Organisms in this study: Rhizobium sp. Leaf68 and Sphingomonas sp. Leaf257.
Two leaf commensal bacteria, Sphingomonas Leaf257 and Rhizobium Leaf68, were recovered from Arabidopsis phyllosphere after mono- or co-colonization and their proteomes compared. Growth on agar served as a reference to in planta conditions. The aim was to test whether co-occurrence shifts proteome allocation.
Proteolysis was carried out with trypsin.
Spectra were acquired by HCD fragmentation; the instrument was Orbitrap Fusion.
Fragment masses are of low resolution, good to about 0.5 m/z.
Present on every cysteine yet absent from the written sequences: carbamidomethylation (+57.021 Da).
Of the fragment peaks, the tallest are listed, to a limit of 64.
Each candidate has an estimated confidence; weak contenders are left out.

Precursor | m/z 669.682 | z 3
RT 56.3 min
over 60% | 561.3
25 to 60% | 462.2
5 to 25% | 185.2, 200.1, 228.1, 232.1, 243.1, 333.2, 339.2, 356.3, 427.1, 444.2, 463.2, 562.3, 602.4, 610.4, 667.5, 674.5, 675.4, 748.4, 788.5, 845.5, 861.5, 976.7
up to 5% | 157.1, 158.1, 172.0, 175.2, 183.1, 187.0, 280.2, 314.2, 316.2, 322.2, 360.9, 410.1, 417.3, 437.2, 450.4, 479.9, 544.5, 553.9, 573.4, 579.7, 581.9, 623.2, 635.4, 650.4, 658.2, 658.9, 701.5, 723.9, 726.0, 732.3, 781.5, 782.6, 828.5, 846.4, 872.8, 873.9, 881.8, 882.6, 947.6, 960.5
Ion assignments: 175.2 y1 +R, 232.1 y2 +G, 333.2 y3 +T, 462.2 y4 +E, 561.3 y5 +V, 674.5 y6 +I, 788.5 y7 +N, 845.5 y8 +G, 960.5 y9 +D, 947.6 y18 2+, 228.1 b2 +LN, 356.3 b3 +Q, 748.4 b7, 861.5 b8 +L, 581.9 b11 2+ +DAD, 610.4 b12 2+ +G, 667.5 b13 2+ +N, 723.9 b14 2+ +I, 157.1 y1-H2O, 316.2 y3-NH3, 444.2 y4-H2O, 828.5 y8-NH3, 463.2 y4 isotope, 562.3 y5 isotope, 675.4 y6 isotope, 846.4 y8 isotope
Candidate peptides:
#1 LNQAIHALDADGNIVETGR (confident)
PTMs: none
Chemical formula: C84H139N27O30
Theoretical neutral mass: 2006.0181 Da
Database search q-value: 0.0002
Stretches of unproven order: A4-A7, D9-A10